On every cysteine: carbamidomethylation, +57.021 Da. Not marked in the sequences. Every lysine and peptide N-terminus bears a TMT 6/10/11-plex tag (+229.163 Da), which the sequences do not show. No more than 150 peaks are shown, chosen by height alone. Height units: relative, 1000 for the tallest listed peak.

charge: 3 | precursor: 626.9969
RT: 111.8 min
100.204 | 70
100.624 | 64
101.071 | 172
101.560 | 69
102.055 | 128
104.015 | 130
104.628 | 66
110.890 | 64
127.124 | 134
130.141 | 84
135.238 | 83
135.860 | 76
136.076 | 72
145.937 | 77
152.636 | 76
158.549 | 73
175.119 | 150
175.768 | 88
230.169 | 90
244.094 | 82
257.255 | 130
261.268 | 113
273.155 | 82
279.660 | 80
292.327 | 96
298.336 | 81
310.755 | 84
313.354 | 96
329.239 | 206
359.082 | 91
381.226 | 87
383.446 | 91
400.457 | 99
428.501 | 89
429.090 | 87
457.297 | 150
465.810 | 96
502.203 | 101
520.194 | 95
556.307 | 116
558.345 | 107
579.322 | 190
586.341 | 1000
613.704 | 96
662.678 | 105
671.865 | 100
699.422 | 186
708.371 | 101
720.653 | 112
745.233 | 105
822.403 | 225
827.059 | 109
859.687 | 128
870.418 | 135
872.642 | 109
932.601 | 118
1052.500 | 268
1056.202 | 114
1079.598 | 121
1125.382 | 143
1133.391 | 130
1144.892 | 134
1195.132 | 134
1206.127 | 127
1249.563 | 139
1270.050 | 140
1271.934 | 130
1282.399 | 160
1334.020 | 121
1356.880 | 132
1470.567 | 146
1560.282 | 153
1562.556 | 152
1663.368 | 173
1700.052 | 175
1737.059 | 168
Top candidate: VQELQTENEYQLR (prob. 0.99)
PTMs: only the fixed ones
Matched intensity: 33%
Bond coverage: 9 of 12
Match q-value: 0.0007
Measured neutral mass: 1877.969 Da
Residues the ladder does not order: T6-E7, Y10-L12
Peak assignments:
y1 175.119
y4 579.322
y5 708.371
y6 822.403
y8 1052.500
b1 329.239
b2 457.297
b3 586.341
b4 699.422
a3 558.345
immonium Q 101.071
immonium E 102.055
immonium Y 136.076
tag ion 230.169
reporter ion 127.124
reporter ion 130.141

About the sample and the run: This one is from Mytilus galloprovincialis. Experimental condition: run type: fraction series; material: gills; mixed conditions: control, solvent control (acetone) and TDCPP 10 µg/L at 7 and 28 days; extract: high pH reversed-phase peptide fraction; fraction: fraction 1. Proteins were proteolysed with trypsin. Measured on LTQ Orbitrap Elite.